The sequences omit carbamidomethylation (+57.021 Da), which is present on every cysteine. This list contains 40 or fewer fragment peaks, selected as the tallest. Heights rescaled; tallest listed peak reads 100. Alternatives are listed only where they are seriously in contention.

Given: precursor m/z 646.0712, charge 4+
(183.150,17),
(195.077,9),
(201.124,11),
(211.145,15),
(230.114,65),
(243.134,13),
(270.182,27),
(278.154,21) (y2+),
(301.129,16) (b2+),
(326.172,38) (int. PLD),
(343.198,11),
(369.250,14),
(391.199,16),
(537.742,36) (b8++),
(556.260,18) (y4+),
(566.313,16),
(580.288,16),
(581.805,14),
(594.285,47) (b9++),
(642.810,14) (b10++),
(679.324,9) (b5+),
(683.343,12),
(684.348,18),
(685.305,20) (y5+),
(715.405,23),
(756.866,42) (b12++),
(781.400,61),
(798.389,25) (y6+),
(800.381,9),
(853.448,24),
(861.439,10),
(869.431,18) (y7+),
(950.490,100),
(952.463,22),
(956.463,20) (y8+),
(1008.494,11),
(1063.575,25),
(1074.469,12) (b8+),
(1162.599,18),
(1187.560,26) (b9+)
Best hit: YHQHLHEELPLDLSALEFMMK, probability 99%
Modifications: none
Molecular formula: C117H177N29O33S2
Mass error: +2.0 ppm
Bonds covered: 12 of 20
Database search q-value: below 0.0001
Neutral mass: 2580.256 Da
Probable second peptide in the scan: TQLPTWPFFR [z=2] - b2+ 230.114, b3+ 343.198, y4+ 566.313, y7+ 950.490, y8+ 1063.575

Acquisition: Digestion protease: trypsin. The method of fragmentation was HCD.